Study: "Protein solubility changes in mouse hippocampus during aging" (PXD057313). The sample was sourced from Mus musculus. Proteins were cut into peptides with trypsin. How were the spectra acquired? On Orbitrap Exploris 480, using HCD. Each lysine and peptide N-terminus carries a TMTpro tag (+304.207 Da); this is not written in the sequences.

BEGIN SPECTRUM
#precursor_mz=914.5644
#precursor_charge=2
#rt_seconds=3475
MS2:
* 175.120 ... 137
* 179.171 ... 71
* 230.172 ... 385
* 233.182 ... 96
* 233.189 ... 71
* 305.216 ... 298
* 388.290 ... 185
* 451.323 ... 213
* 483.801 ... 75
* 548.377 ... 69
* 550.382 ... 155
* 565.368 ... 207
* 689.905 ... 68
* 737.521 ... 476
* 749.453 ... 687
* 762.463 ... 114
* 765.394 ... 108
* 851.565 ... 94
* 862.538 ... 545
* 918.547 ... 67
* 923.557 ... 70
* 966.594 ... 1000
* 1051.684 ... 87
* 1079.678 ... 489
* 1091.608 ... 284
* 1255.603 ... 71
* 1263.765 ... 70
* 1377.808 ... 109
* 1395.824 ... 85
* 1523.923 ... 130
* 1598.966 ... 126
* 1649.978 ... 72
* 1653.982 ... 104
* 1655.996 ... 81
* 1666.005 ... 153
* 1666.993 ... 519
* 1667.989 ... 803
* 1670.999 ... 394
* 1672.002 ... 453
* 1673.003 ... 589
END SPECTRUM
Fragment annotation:
451.323  y1 +K
565.368  y2 +N
749.453  y4 +PS
862.538  y5 +L
1091.608  y8 +GGD
737.521  b1 +K
851.565  b3 +GG
966.594  b4 +D
483.801  b4²⁺
1079.678  b5 +L
1263.765  b7 +PS
1377.808  b8 +N
1051.684  a5
305.216  whole tag
Call: KGGDLPSNK (99%)
PTMs: only the fixed ones
Chemical formula: C62[13C]21H141N15[15N]6O23
Calculated monoisotopic mass: 1827.1036 Da
Error: +5.8 ppm
Matched intensity: 47%
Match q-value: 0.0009
Protein: Neurofascin (Nfasc, Q810U3)
Location: 283-291
Species: Mus musculus
Residues whose order the peaks leave open: P6-S7